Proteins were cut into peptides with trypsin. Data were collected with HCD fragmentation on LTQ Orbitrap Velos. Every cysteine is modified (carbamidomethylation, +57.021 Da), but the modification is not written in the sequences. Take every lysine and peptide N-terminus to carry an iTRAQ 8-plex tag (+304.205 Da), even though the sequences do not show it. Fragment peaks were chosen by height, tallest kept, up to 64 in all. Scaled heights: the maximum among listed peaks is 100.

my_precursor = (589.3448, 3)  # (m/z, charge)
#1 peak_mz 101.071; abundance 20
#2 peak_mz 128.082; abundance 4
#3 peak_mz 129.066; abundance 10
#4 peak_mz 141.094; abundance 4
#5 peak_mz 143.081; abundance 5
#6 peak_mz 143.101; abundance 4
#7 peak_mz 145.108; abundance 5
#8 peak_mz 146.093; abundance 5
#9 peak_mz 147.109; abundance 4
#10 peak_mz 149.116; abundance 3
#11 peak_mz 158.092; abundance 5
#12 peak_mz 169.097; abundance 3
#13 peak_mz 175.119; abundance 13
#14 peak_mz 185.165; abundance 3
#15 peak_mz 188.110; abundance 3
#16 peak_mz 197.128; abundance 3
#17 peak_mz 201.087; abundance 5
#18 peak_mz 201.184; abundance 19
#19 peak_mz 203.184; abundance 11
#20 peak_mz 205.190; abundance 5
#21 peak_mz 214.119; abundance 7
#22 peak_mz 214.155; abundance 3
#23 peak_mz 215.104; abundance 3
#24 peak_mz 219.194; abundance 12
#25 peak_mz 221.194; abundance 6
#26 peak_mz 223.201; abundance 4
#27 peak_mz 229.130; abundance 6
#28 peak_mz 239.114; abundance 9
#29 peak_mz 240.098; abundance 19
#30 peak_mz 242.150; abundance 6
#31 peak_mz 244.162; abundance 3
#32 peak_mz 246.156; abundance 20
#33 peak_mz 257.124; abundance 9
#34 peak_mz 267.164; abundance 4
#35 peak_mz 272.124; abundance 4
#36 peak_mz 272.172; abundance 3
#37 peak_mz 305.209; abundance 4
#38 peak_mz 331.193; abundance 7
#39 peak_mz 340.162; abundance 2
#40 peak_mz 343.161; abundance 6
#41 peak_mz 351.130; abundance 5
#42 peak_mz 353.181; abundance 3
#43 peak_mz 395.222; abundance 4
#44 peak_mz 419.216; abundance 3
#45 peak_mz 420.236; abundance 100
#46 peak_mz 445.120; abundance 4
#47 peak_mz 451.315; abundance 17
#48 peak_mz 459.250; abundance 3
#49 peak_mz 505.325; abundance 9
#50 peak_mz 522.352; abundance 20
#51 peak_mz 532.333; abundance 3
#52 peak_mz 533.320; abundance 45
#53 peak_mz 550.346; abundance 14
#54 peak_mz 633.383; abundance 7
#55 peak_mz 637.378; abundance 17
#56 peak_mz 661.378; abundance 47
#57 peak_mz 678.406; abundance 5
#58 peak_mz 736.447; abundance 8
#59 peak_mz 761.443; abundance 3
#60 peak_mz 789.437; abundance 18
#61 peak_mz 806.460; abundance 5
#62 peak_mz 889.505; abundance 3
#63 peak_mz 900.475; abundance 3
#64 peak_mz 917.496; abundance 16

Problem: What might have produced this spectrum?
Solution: DLQQQLVDAK - 99%

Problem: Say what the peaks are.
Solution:
101.071 imm. Q
214.155 int LQ-CO
215.104 int VD
229.130 int QQ-CO
242.150 int LQ
257.124 int QQ
305.209 cleaved tag
420.236 b1+
451.315 y1+
505.325 a2+
522.352 y2+
533.320 b2+
633.383 a3+
637.378 y3+
661.378 b3+
736.447 y4+
761.443 a4+
789.437 b4+
889.505 a5+
900.475 b5-NH3+
917.496 b5+